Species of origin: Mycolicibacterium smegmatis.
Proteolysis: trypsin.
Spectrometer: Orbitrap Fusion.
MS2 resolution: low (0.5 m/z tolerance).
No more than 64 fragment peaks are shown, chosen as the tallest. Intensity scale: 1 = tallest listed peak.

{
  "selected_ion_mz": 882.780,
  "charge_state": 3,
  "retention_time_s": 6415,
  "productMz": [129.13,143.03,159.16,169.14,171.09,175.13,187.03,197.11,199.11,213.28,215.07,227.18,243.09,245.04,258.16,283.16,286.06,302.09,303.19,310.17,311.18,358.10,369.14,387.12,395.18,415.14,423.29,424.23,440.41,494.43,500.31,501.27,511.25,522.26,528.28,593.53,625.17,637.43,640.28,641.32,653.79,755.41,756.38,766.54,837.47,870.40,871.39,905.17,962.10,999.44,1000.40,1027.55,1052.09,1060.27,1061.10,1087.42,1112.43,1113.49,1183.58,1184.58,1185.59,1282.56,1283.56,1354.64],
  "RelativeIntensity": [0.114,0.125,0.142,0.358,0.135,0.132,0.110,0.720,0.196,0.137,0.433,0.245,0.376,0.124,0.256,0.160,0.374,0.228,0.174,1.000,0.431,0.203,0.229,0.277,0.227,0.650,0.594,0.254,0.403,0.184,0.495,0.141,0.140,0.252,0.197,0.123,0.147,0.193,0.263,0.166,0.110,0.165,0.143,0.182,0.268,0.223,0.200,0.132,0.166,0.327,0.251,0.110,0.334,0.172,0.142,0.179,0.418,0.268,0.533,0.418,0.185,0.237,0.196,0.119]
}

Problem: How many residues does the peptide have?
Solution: Residue count: 24.

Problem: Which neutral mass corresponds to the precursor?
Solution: Neutral mass: 2645.318 Da; formula: (m/z − 1.00728) × 3.

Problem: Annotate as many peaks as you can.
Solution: 175.13 y1 +R; 303.19 y2 +Q; 440.41 y3 +H; 640.28 y5 +AE; 755.41 y6 +D; 870.40 y7 +D; 999.44 y8 +E; 500.31 y8++; 1112.43 y9 +I; 1183.58 y10 +A; 1282.56 y11 +V; 962.10 y17++; 1060.27 y19++ +PV; 243.09 b2 +IE; 358.10 b3 +D; 415.14 b4 +G; 528.28 b5 +I; 625.17 b6 +P; 837.47 b8 +VL; 215.07 a2; 387.12 a4; 1000.40 y8 isotope; 1113.49 y9 isotope; 1184.58 y10 isotope; 1283.56 y11 isotope

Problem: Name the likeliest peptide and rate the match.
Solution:
  IEDGIPVLLVDEAVAIEDDAEHQR	99%